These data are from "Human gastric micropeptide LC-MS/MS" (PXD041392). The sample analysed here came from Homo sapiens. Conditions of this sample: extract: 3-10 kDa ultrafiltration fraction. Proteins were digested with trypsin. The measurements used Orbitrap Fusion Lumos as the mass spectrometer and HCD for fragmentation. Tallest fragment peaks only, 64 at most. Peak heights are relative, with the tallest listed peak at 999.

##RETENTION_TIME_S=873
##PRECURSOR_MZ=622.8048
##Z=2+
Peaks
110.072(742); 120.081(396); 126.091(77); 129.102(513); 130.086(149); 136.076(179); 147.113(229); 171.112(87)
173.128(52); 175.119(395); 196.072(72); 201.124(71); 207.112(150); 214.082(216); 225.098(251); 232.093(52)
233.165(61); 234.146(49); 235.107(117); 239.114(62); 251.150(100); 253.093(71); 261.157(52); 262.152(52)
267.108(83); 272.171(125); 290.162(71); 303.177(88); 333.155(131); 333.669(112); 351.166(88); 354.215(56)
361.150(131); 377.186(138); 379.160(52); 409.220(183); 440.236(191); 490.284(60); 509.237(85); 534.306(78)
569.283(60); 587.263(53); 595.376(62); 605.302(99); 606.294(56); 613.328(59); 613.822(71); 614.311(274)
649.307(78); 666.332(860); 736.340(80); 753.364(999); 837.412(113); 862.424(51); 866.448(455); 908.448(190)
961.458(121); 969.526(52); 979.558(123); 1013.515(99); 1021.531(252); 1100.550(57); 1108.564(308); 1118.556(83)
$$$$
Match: GSSFLSPEHQR - 99%
Modified residues: none; Calculated monoisotopic mass: 1243.5945 Da; Explained intensity: 55%; Bond coverage: 9 of 10; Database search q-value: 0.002; Source protein: Appetite-regulating hormone (GHRL, Q9UBU3); Location: 24-34; Observed mass: 1243.595 Da; Peptide ends: one end was not made by the enzyme
Assignments:
y1: 175.12
y2: 303.18
y3: 440.24
y4: 569.28
y5: 666.33
y5(2+): 333.67
y6: 753.36
y6(2+): 377.19
y7: 866.45
y8: 1013.52
y9: 1100.55
b3: 232.09
b4: 379.16
y5-17: 649.31
y6-17: 736.34
b3-18: 214.08
b4-18: 361.15
a4: 351.17
internal-LS-28: 173.13
internal-LS: 201.12
internal-SF-28: 207.11
internal-SF: 235.11
internal-EH-28: 239.11
internal-EH: 267.11
imm. H: 110.07
imm. F: 120.08